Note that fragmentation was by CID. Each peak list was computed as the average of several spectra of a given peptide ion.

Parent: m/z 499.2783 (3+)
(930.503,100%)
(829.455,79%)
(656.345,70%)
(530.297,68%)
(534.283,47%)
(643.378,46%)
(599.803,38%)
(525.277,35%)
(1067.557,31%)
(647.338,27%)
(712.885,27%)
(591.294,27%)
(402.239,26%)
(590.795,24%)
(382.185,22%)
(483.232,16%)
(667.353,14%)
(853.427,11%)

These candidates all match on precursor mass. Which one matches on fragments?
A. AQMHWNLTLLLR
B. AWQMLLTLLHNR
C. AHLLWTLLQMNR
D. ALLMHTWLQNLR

Best fit: D
b and y ion matches: 1 for A, 1 for B, 1 for C and 12 for D.

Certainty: near certain
Fragment ions: 930.503 [y7], 829.455 [y6], 656.345 [y10++], 530.297 [y4], 534.283 [y8++], 643.378 [y5], 599.803 [y9++], 525.277 [y8-H2O++], 1067.557 [y8], 647.338 [y10-H2O++], 712.885 [y11++], 591.294 [y9-NH3++], 402.239 [y3], 590.795 [y9-H2O++], 382.185 [internal-LMH], 483.232 [internal-LMHT], 667.353 [b6], 853.427 [b7]